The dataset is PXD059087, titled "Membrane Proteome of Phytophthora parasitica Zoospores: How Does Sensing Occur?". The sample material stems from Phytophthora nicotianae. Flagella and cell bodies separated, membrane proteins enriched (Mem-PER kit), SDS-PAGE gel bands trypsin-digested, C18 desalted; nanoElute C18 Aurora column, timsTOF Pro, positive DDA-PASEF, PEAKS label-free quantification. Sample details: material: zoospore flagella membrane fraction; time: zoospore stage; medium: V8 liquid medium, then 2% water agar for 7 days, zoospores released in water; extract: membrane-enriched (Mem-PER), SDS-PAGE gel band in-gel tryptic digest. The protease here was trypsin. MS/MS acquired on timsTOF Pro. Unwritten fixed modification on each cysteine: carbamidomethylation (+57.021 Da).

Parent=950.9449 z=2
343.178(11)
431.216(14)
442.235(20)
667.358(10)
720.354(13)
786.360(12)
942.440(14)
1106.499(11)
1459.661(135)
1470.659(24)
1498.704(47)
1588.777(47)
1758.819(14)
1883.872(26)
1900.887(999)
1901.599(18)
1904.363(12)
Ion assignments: 442.24 (b(5)); 667.36 (b(7)); 720.35 (y(6)); 786.36 (y(14)-NH3++); 942.44 (p-NH3++); 1106.50 (y(10)); 1459.66 (y(13)); 1758.82 (y(16))
Call: AAAVEPQQADAETEEDVK
Confidence: 0.60
Other candidates: another sequence or form [0.40]
Neutral mass: 1899.875 Da